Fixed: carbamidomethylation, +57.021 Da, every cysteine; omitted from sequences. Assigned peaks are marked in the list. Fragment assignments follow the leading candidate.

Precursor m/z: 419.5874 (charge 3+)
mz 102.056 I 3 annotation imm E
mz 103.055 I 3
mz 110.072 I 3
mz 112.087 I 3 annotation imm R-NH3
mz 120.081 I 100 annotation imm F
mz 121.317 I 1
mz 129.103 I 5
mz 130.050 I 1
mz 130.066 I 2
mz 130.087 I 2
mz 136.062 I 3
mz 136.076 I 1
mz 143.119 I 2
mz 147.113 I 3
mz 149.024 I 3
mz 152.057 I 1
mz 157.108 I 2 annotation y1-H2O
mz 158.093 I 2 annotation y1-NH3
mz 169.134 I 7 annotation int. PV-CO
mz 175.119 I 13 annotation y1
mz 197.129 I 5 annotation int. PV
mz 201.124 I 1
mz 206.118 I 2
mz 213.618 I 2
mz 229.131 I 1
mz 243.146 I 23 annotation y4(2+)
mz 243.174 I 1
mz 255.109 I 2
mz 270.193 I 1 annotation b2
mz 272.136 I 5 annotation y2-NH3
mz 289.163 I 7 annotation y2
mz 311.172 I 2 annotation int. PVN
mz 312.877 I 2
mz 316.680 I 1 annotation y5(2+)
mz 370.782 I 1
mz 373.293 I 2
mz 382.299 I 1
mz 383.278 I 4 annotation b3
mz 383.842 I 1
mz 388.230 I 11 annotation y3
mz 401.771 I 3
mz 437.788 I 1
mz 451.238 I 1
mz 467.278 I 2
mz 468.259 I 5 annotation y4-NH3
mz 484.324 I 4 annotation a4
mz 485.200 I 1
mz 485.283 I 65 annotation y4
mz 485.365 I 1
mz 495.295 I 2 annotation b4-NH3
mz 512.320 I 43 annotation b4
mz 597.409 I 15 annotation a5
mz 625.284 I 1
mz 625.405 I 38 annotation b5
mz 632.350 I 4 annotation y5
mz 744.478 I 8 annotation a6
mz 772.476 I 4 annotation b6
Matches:
#1 RLLELFPVNR | 99%
Modifications: none
Precursor mass error: +0.2 ppm
Backbone bonds with an ion: 8 of 9
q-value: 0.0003
Protein match: eIF5-mimic protein 1 (BZW2, Q9Y6E2)
Position in protein: 215-224
Order taken from the database: R1-L2

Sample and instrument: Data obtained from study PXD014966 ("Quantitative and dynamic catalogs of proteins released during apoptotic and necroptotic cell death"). The sample was taken from Homo sapiens. Urea denaturation and sonication, DTT reduction, iodoacetamide alkylation, LysC/trypsin overnight digestion, C18 StageTip cleanup; label-free LC-MS/MS on Orbitrap instruments. Sample details: treatment: vehicle (DMSO); time: 7 h; method: label-free. Peptides were produced with trypsin as the protease. Dissociation method: HCD.